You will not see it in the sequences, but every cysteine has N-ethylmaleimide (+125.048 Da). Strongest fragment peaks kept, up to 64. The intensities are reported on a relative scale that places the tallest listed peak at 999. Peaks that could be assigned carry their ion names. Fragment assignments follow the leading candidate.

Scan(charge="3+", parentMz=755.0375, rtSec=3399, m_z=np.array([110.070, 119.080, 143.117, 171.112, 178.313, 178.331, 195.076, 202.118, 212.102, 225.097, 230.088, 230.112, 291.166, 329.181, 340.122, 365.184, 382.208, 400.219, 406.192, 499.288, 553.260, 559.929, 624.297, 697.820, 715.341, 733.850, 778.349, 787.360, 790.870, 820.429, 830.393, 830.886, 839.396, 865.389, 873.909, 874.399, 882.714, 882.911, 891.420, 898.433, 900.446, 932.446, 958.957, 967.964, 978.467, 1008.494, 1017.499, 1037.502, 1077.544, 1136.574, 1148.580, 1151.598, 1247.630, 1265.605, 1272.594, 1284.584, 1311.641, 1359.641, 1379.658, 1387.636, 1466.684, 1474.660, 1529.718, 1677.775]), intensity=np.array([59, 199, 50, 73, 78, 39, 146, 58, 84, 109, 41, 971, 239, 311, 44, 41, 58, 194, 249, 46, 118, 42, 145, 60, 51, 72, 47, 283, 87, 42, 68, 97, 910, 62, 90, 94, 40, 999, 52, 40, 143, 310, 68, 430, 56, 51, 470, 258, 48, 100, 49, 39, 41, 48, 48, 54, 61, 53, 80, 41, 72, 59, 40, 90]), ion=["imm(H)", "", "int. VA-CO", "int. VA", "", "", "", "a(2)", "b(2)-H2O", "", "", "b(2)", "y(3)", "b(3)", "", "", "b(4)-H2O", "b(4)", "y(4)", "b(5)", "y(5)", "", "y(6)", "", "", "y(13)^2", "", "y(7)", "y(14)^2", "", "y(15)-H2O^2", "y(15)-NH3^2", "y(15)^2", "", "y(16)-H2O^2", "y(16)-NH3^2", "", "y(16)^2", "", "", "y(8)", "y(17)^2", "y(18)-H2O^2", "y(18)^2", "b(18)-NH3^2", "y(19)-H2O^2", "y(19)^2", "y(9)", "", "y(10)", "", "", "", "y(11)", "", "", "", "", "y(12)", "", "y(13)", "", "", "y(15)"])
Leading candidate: TQVAVSPNSNEVHIYAFDGSK
Match probability: 99%
Theoretical neutral mass: 2262.0917 Da; Precursor mass error: -0.4 ppm; Bonds covered: 17 of 20; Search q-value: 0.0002; Observed mass: 2262.091 Da

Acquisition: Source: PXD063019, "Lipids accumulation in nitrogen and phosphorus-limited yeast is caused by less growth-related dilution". Species listed for the study: Yarrowia lipolytica and Rhodotorula toruloides. Sample conditions: strain: IFO0880; material: cells; method: label-free data-dependent acquisition, Orbitrap Fusion Lumos. The proteins were cleaved with trypsin. Dissociation method: HCD.